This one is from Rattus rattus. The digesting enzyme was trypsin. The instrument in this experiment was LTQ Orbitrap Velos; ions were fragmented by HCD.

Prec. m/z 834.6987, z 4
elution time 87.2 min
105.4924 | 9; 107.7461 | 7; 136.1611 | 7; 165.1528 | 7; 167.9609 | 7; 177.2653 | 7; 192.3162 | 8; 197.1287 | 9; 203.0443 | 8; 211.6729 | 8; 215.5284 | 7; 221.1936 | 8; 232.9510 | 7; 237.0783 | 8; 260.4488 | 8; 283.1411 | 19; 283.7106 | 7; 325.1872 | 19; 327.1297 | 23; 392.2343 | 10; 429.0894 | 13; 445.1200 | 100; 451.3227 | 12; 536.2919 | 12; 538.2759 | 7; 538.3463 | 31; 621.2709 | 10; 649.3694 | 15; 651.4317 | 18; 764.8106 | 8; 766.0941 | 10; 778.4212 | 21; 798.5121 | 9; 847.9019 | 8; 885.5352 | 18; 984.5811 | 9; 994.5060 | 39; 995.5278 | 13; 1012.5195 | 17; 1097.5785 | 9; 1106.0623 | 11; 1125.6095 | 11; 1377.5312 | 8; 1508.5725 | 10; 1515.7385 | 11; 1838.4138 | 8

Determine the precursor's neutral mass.
The expression (m/z − 1.00728) × 4 evaluates to 3334.766 Da.

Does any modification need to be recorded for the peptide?
Yes, the following: an iTRAQ 8-plex tag on the N-terminus and an iTRAQ 8-plex tag on K25.

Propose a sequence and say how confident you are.
[+304.2054]-SGSLEFSIPGQPNDFFPVQVSFISK[+304.2054] (99%)

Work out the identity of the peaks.
y1 at 451.3227, y2 at 538.3463, y3 at 651.4317, y4 at 798.5121, y5 at 885.5352, y6 at 984.5811, y17^2 at 1106.0623, b1 at 392.2343, b3 at 536.2919, b4 at 649.3694, b5 at 778.4212, b7 at 1012.5195, b8 at 1125.6095, y17-NH3^2 at 1097.5785, b7-H2O at 994.5060, int PGQ at 283.1411, int PVQ at 325.1872, int PND at 327.1297, int PNDFF at 621.2709